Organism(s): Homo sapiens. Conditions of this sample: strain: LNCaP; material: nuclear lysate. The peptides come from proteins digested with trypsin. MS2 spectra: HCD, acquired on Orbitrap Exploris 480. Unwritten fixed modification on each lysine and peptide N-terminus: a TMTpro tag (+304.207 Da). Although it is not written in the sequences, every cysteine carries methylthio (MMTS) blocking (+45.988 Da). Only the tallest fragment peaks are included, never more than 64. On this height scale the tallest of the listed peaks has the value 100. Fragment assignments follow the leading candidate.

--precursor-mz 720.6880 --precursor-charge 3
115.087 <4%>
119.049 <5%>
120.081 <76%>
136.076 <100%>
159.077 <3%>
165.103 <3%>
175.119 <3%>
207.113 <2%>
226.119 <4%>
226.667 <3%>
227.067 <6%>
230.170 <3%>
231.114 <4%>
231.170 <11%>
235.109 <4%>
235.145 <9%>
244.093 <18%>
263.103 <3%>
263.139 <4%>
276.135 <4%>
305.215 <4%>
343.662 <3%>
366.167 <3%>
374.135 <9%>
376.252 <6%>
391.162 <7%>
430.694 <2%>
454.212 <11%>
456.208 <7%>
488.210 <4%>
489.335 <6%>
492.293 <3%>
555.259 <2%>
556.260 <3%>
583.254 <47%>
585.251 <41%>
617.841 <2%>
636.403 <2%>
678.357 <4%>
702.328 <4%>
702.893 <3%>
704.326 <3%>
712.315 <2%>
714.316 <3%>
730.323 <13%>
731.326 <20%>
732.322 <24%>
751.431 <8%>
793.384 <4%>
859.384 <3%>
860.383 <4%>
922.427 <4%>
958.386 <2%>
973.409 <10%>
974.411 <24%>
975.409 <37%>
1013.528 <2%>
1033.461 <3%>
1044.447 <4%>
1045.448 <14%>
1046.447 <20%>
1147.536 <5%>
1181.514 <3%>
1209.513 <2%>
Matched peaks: 175.119 = y1, 492.293 = y4, 678.357 = y6, 793.384 = y7, 922.427 = y8, 1147.536 = y10, 376.252 = b1, 489.335 = b2, 636.403 = b3, 751.431 = b4, 1013.528 = b6, 1033.461 = y9-NH3, 120.081 = imm. F, 305.215 = cleaved tag
Peptide matches:
1) ALFDFDPQEDGELGFR (probable, 95%)
Modified residues: only the fixed ones; Calculated mass: 2159.0496 Da; Precursor error: -3.4 ppm; Share of listed intensity explained: 20%; Cleavages seen: 10 of 15; From protein: Growth factor receptor-bound protein 2 (GRB2, P62993); Protein positions: 163-178; Species: Homo sapiens; Neutral mass: 2159.042 Da; Residues the ladder does not order: F5-D6, P7-Q8, G11-E12, L13-F15